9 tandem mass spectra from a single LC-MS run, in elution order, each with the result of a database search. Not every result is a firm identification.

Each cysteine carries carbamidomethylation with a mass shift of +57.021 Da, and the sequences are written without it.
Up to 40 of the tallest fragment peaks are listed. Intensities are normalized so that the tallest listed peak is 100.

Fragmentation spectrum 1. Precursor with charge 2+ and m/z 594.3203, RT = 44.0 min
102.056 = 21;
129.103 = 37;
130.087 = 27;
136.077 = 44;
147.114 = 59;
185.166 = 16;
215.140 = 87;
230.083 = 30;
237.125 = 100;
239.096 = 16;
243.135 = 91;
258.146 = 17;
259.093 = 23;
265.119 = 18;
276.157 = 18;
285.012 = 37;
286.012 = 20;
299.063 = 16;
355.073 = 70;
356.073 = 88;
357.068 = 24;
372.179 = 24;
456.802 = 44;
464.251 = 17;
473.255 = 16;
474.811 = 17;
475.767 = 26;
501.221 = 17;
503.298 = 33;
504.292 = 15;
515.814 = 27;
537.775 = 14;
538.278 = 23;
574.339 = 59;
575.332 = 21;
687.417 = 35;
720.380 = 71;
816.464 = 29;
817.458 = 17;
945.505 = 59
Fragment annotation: 147.114 = y1+, 503.298 = y4+, 574.339 = y5+, 687.417 = y6+, 816.464 = y7+, 945.505 = y8+, 473.255 = y8++, 537.775 = y9++, 243.135 = b2+, 372.179 = b3+, 501.221 = b4+, 129.103 = y1-H2O+, 130.087 = y1-NH3+, 464.251 = y8-H2O++, 215.140 = a2+, 102.056 = immonium E
Candidate peptides: {"LEEELAAERK": "confident, 98%"}
Formula: C50H86N14O19; Monoisotopic mass: 1186.6194 Da; Species: Homo sapiens; Observed mass: 1186.626 Da; Order taken from the database: A7-R9

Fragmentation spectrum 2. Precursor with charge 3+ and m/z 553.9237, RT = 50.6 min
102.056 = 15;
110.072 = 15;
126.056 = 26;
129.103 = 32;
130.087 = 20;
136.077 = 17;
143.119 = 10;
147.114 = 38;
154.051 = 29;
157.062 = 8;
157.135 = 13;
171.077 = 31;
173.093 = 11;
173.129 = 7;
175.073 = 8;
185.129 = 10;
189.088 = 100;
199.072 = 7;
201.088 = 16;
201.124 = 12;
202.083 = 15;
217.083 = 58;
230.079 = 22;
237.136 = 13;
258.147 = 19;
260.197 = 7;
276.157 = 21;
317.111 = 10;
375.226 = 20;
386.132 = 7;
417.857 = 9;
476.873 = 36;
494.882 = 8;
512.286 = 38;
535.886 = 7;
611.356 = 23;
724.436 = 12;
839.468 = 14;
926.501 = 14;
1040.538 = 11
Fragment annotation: 147.114 = y1+, 276.157 = y2+, 375.226 = y3+, 512.286 = y4+, 611.356 = y5+, 724.436 = y6+, 839.468 = y7+, 926.501 = y8+, 1040.538 = y9+, 217.083 = b2+, 129.103 = y1-H2O+, 130.087 = y1-NH3+, 258.147 = y2-H2O+, 199.072 = b2-H2O+, 189.088 = a2+, 157.062 = internal SS-H2O, 175.073 = internal SS, 202.083 = internal SN, 230.079 = internal NN[+0.9840], 237.136 = internal VH, 317.111 = internal NN[+0.9840]S, 102.056 = immonium E, 110.072 = immonium H
Candidate peptides: {"SENN[+0.9840]SSNSDIVHVEK": "tentative, 55%", "SEN[+0.9840]NSSNSDIVHVEK": "doubtful, 35%", "SENNSSN[+0.9840]SDIVHVEK": "doubtful, 5%"}
Species: Homo sapiens; Observed mass: 1658.749 Da

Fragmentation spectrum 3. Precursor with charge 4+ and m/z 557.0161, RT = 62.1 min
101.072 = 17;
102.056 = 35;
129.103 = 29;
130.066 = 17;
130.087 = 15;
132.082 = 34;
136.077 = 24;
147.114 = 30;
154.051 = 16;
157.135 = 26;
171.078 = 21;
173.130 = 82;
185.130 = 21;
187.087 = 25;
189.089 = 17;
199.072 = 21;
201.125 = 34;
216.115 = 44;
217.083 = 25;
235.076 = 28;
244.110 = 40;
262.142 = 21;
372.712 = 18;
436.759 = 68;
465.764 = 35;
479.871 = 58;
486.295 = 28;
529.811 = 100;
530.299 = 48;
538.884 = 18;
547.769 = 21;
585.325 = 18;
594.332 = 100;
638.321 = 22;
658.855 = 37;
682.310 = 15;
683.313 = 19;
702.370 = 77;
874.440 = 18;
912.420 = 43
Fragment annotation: 147.114 = y1+, 436.759 = y8++, 486.295 = y9++, 529.811 = y10++, 594.332 = y11++, 658.855 = y12++, 702.370 = y13++, 874.440 = y16++, 244.110 = b2+, 129.103 = y1-H2O+, 130.087 = y1-NH3+, 585.325 = y11-H2O++, 216.115 = a2+, 189.089 = internal SE-CO, 199.072 = internal SE-H2O, 217.083 = internal SE, 235.076 = internal SM[+15.9949], 101.072 = immonium Q, 102.056 = immonium E
Candidate peptides: {"GWSM[+15.9949]SEQSEESVGGRVAERK": "fairly confident, 90%"}
Formula: C90H145N29O35S; Monoisotopic mass: 2224.0179 Da; Species: Homo sapiens; Observed mass: 2224.035 Da; Order taken from the database: G1-W2, S3-M4, S5-Q7, G13-R19

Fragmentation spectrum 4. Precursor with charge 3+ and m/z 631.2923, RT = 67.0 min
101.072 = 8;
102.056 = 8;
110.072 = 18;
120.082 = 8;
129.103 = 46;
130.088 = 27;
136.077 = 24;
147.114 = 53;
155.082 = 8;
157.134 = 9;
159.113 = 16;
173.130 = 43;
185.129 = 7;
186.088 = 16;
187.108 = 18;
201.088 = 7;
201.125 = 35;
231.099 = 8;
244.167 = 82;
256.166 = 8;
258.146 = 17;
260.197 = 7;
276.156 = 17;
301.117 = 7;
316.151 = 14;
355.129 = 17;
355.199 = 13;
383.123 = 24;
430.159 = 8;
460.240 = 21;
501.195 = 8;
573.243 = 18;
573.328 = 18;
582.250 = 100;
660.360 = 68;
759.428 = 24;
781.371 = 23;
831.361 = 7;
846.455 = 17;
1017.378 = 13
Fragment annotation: 147.114 = y1+, 244.167 = y2+, 187.108 = y3++, 460.240 = y4+, 573.328 = y5+, 660.360 = y6+, 759.428 = y7+, 846.455 = y8+, 186.088 = b2+, 301.117 = b3+, 430.159 = b4+, 501.195 = b5+, 129.103 = y1-H2O+, 130.088 = y1-NH3+, 355.199 = y3-H2O+, 173.130 = internal SL-CO, 201.088 = internal EA, 201.125 = internal SL, 101.072 = immonium Q, 102.056 = immonium E
Candidate peptides: {"ANDEANQSDTSVSLSEPK": "confident, 99%"}
Formula: C75H122N22O35; Monoisotopic mass: 1890.8443 Da; Species: Homo sapiens; Observed mass: 1890.855 Da; Order taken from the database: A1-N2, N6-T10

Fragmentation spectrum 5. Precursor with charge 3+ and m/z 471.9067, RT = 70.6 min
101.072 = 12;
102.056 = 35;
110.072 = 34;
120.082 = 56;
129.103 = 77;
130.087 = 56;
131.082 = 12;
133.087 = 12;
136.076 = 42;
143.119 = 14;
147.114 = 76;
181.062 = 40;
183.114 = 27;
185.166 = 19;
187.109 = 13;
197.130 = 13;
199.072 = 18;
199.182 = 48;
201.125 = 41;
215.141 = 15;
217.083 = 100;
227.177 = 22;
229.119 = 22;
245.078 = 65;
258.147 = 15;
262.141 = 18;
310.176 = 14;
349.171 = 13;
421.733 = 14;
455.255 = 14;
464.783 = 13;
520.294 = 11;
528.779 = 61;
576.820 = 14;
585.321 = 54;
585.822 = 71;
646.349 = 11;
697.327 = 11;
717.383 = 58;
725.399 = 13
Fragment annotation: 147.114 = y1+, 262.141 = y2+, 349.171 = y3+, 421.733 = y7++, 528.779 = y9++, 585.321 = y10++, 245.078 = b2+, 129.103 = y1-H2O+, 130.087 = y1-NH3+, 217.083 = a2+, 102.056 = immonium E, 110.072 = immonium H, 585.822 = y10++ isotope
Candidate peptides: {"DEIDVLRHSSDK": "confident, 99%"}
Formula: C58H96N18O23; Monoisotopic mass: 1412.6896 Da; Species: Homo sapiens; Observed mass: 1412.698 Da; Order taken from the database: D1-E2, D4-V5, L6-S9

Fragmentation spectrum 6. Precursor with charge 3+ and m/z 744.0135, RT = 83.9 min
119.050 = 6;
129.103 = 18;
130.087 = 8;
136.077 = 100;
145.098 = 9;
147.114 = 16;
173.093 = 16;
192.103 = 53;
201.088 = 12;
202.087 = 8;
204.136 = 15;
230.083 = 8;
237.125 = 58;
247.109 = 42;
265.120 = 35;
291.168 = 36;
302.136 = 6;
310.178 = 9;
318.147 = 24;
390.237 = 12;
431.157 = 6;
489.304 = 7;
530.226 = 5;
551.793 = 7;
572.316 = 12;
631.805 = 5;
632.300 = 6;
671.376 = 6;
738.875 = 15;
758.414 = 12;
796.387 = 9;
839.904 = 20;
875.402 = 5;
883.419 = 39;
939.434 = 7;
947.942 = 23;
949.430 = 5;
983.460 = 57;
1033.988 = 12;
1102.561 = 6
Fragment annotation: 147.114 = y1+, 204.136 = y2+, 291.168 = y3+, 390.237 = y4+, 489.304 = y5+, 551.793 = y10++, 631.805 = y11++, 738.875 = y13++, 796.387 = y14++, 839.904 = y15++, 883.419 = y16++, 947.942 = y17++, 632.300 = y17+++, 983.460 = y18++, 1033.988 = y19++, 265.120 = b2+, 129.103 = y1-H2O+, 130.087 = y1-NH3+, 671.376 = y7-H2O+, 939.434 = y17-NH3++, 247.109 = b2-H2O+, 318.147 = b3-H2O+, 237.125 = a2+, 145.098 = internal TA-CO, 173.093 = internal TA, 201.088 = internal AE, 302.136 = internal TAE, 136.077 = immonium Y
Candidate peptides: {"YTAESSDTLCPRCAEVVSGK": "confident, 99%"}
Formula: C91H148N26O35S2; Monoisotopic mass: 2229.0042 Da; Species: Homo sapiens; Observed mass: 2229.019 Da; Order taken from the database: T8-L9, P11-E15

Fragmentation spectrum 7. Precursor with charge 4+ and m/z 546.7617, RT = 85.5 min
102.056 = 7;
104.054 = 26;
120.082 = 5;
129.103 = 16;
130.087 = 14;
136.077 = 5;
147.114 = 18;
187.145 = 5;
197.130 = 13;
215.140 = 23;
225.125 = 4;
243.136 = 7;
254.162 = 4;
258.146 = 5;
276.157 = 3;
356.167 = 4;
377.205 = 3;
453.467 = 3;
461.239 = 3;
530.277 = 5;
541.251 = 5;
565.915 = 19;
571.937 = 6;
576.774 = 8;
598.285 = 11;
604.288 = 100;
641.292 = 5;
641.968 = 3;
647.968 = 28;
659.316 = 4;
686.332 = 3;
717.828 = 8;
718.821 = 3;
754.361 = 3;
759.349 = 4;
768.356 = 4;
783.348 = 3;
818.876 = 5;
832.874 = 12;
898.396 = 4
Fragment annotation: 147.114 = y1+, 276.157 = y2+, 377.205 = y3+, 461.239 = y8++, 541.251 = y9++, 576.774 = y10++, 641.292 = y11++, 571.937 = y14+++, 604.288 = y15+++, 453.467 = y15++++, 647.968 = y16+++, 243.136 = b2+, 129.103 = y1-H2O+, 130.087 = y1-NH3+, 258.146 = y2-H2O+, 225.125 = b2-H2O+, 356.167 = b3-H2O+, 102.056 = a1+, 215.140 = a2+, 254.162 = internal PR, 530.277 = internal PRFE, 659.316 = internal PRFEE, 104.054 = immonium M, 120.082 = immonium F
Candidate peptides: {"ELMPRFEEACGRTTETEK": "confident, 99%"}
Formula: C90H146N26O33S2; Monoisotopic mass: 2182.9987 Da; Species: Homo sapiens; Observed mass: 2183.018 Da; Order taken from the database: E1-L2, R5-E7, G11-E15

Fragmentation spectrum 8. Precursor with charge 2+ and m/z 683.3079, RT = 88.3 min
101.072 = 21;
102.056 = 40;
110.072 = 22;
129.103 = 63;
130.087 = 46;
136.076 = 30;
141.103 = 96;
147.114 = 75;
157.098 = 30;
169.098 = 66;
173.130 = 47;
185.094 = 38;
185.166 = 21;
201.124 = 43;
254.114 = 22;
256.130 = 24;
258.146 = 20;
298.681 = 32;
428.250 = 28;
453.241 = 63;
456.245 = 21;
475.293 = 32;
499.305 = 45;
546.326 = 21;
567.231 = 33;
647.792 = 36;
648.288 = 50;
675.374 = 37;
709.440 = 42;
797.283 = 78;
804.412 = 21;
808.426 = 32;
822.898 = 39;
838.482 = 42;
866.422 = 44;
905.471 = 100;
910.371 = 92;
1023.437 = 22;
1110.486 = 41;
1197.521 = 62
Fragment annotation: 147.114 = y1+, 567.231 = y4+, 797.283 = y6+, 910.371 = y7+, 1110.486 = y9+, 1197.521 = y10+, 647.792 = y11++, 169.098 = b2+, 256.130 = b3+, 456.245 = b5+, 129.103 = y1-H2O+, 130.087 = y1-NH3+, 258.146 = y2-H2O+, 141.103 = a2+, 428.250 = a5+, 157.098 = internal PS-CO, 173.130 = internal SL-CO, 185.094 = internal PS, 201.124 = internal SL, 102.056 = immonium E, 648.288 = y11++ isotope
Candidate peptides: {"APSSLIDDCMEK": "confident, 99%"}
Formula: C55H92N14O22S2; Monoisotopic mass: 1364.5952 Da; Species: Homo sapiens; Observed mass: 1364.601 Da; Order taken from the database: S4-L5, C9-E11

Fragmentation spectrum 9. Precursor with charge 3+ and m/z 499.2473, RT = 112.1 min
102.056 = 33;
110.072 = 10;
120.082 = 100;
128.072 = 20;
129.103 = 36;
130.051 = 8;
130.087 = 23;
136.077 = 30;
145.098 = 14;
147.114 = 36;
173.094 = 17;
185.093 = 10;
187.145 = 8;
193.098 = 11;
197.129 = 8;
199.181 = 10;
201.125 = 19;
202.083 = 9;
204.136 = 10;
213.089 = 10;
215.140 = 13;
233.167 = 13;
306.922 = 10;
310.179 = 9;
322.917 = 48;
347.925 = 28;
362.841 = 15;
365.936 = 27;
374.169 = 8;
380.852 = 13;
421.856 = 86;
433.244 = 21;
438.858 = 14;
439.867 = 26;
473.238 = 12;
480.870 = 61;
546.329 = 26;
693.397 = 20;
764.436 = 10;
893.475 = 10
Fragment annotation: 147.114 = y1+, 433.244 = y4+, 546.329 = y5+, 693.397 = y6+, 764.436 = y7+, 893.475 = y8+, 173.094 = b2+, 374.169 = b4+, 473.238 = b5+, 129.103 = y1-H2O+, 130.087 = y1-NH3+, 201.125 = y2-NH3+, 145.098 = a2+, 102.056 = immonium E, 120.082 = immonium F
Candidate peptides: {"TASNVEEAFINTAK as its M+1 isotope": "leaning, 65%", "TASN[+0.9840]VEEAFINTAK": "doubtful, 25%"}
Species: Homo sapiens; Observed mass: 1494.720 Da (M+1 peak)

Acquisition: Sampled organism(s): Homo sapiens. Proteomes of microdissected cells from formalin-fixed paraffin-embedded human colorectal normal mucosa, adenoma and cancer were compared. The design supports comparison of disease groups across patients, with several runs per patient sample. Experimental condition: material: colorectal tissue, microdissected cells (FFPE); clinical group: adenoma. enzyme=trypsin. Dissociation method: HCD.